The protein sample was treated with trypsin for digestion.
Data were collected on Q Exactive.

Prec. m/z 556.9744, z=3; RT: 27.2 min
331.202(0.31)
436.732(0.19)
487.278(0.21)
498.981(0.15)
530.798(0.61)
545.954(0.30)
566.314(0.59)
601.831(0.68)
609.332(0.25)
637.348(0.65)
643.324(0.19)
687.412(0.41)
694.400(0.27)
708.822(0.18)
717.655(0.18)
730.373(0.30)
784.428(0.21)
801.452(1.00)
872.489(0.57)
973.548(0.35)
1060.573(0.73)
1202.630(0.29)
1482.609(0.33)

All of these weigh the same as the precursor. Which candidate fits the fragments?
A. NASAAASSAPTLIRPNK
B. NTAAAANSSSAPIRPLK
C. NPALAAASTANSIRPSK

It is C, NPALAAASTANSIRPSK.

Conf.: 99%
Fragment matches:
mz,ion
331.202,y3
687.412,y6
801.452,y7
872.489,y8
973.548,y9
487.278,y9++
1060.573,y10
530.798,y10++
566.314,y11++
1202.630,y12
601.831,y12++
637.348,y13++
609.332,b7
784.428,y7-NH3